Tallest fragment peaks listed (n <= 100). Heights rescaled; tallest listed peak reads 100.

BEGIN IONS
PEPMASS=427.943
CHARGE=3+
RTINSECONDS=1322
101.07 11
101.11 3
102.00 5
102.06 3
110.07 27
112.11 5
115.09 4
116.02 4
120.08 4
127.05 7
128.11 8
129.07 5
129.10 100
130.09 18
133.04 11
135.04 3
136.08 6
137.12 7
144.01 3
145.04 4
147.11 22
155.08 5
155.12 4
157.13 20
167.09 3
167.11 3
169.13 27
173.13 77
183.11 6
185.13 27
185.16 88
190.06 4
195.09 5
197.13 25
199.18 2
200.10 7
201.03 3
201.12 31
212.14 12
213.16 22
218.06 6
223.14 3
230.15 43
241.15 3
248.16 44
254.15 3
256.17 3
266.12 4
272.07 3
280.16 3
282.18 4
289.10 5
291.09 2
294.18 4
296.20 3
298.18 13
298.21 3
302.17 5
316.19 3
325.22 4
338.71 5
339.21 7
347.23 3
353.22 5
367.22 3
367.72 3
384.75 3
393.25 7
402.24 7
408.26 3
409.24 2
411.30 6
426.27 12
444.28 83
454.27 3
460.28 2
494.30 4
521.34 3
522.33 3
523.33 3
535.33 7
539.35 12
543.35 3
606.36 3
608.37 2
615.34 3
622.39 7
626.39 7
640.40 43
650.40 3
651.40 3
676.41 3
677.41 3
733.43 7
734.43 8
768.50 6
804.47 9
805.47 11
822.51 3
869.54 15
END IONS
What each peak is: 147.11 y1, 248.16 y2, 347.23 y3, 444.28 y4, 543.35 y5, 640.40 y6, 768.50 y7, 384.75 y7(2+), 869.54 y8, 535.33 y10(2+), 213.16 b2, 129.10 y1-18, 130.09 y1-17, 230.15 y2-18, 426.27 y4-18, 622.39 y6-18, 296.20 b3-18, 185.16 a2, 280.16 internal-PVT-18, 294.18 internal-PVP, 298.18 internal-PVT, 302.17 internal-TVT, 325.22 internal-KPV, 393.25 internal-PVPV, 494.30 internal-PVPVT, 101.11 imm. K
Sequence: LVTVTKPVPVTK
P(correct): 0.99
Modifications: none
Chemical formula: C60H108N14O16
Calculated mass: 1280.8068 Da
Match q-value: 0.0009
Protein: Zinc finger protein 512B (ZNF512B, Q96KM6)
Measured neutral mass: 1280.807 Da

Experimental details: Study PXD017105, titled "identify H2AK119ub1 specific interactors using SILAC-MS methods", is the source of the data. The sample was sourced from Homo sapiens. Digestion was done with trypsin. These are HCD spectra acquired on Q Exactive.